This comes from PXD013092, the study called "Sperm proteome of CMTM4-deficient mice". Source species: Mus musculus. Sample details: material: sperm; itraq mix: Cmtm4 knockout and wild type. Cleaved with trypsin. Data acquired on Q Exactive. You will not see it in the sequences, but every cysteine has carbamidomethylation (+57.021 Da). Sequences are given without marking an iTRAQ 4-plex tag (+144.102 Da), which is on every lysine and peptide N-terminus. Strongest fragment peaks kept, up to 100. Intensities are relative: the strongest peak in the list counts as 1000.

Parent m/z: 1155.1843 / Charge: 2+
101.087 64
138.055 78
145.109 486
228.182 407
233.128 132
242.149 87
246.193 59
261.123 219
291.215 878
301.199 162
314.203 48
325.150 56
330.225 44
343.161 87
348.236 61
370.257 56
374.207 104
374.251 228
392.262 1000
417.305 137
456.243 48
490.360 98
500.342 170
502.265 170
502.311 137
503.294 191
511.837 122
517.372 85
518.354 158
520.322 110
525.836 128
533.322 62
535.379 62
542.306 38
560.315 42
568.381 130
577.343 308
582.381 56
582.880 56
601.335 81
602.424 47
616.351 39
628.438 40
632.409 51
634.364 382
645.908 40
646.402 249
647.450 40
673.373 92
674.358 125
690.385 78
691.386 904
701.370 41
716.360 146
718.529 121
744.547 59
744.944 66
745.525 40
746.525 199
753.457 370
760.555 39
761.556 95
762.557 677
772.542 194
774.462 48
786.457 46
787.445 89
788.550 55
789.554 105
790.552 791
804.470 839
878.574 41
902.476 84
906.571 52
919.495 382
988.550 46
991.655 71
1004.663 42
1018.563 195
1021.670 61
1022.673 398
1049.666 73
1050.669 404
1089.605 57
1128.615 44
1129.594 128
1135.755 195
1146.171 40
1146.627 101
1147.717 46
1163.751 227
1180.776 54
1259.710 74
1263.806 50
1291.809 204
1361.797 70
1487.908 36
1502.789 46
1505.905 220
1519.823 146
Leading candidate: KTKPYIQVDIGGGQTK 99%
PTMs: only the fixed ones | Elemental formula: C93[13C]12H177N25[15N]4O28 | Calculated monoisotopic mass: 2308.3602 Da | Taxon: Mus musculus | Order not fixed by the main ion series: P4-Y5
Annotated peaks: y2 (392.262), y6 (691.386), y1 (291.215), y7 (804.470), b3 (790.552), a3 (762.557), whole tag (145.109), b5 (1050.669), a5 (1022.673), y5 (634.364), y8 (919.495), b9 2+ (753.457), y4 (577.343), int. KPYI (646.402), y2-H2O (374.251), b6 (1163.751), b9 (1505.905), int. PY (261.123), b7 (1291.809), y9 (1018.563), a6 (1135.755), b3-H2O (772.542), y3-NH3 (503.294), int. PYIQ (502.265), b2-H2O (500.342), b2 (518.354), int. PYIQVD (716.360), y13 (1519.823), b1 (417.305), y3-H2O (502.311), int. PY-CO (233.128), y10-NH3 (1129.594), y6-NH3 (674.358), y3 (520.322), int. PYI (374.207), y10 (1146.627), a2 (490.360), y6-H2O (673.373), y7-NH3 (787.445), int. QVD (343.161), int. IQ (242.149), y8-NH3 (902.476), int. PYIQV (601.335), y11 (1259.710), b9-NH3 2+ (744.944), int. KPY (533.322), int. KP (370.257), int. IQVD (456.243), y13-NH3 (1502.789), y7-H2O (786.457), y10-H2O (1128.615), y4-NH3 (560.315), y5-H2O (616.351), b9-H2O (1487.908)